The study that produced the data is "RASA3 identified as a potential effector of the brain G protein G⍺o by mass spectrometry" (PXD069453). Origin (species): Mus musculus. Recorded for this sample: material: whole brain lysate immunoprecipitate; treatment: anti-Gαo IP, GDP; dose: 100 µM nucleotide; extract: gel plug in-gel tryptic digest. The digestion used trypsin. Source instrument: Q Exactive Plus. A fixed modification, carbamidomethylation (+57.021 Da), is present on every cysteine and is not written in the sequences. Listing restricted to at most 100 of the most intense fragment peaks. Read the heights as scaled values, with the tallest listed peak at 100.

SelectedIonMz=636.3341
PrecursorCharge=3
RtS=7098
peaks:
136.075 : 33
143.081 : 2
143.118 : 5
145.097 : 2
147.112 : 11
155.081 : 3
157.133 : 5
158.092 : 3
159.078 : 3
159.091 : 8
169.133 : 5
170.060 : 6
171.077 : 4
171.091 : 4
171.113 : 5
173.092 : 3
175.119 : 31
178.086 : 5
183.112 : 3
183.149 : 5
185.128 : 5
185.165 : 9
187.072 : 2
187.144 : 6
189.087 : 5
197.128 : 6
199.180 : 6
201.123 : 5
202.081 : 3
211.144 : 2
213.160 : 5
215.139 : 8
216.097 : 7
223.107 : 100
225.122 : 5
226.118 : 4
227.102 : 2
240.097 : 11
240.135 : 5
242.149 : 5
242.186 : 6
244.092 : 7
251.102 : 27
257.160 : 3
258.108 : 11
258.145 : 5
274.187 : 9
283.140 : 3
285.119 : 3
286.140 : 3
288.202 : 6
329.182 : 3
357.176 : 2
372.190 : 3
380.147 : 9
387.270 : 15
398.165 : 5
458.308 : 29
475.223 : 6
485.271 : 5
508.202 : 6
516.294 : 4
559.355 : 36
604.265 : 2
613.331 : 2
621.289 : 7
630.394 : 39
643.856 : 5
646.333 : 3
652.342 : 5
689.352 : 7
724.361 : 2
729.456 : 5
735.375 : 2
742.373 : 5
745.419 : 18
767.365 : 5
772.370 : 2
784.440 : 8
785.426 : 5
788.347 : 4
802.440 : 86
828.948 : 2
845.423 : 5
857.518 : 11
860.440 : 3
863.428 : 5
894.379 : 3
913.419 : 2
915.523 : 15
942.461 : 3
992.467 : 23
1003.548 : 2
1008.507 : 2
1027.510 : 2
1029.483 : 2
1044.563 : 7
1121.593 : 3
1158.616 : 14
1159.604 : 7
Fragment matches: 175.119 [y1], 274.187 [y2], 387.270 [y3], 458.308 [y4], 559.355 [y5], 630.394 [y6], 745.419 [y7], 802.440 [y8], 915.523 [y9], 1044.563 [y10], 1158.616 [y11], 643.856 [y12++], 828.948 [y15++], 251.102 [b2], 380.147 [b3], 508.202 [b4], 621.289 [b5], 863.428 [b7], 992.467 [b8], 158.092 [y1-NH3], 257.160 [y2-NH3], 604.265 [b5-NH3], 845.423 [b7-H2O], 223.107 [a2], 143.118 [int. LG-CO], 145.097 [int. AT-CO], 155.081 [int. AT-H2O], 157.133 [int. AI-CO], 159.078 [int. DA-CO], 171.113 [int. LG], 173.092 [int. AT], 185.128 [int. AI], 185.165 [int. IV-CO], 187.072 [int. DA], 213.160 [int. IV], 216.097 [int. NE-CO], 240.097 [int. EQ-H2O], 242.149 [int. QL], 242.186 [int. LK], 244.092 [int. NE], 258.108 [int. EQ], 286.140 [int. LGD], 357.176 [int. NEL], 372.190 [int. KNE], 485.271 [int. LKNE], 136.075 [imm(Y)]
Possible peptides: {"SYEQLKNELGDATAIVR": "very high, 99%"}
Modified residues: none
Calculated mass: 1905.9796 Da
Intensity explained: 73%
Bonds covered: 15 of 16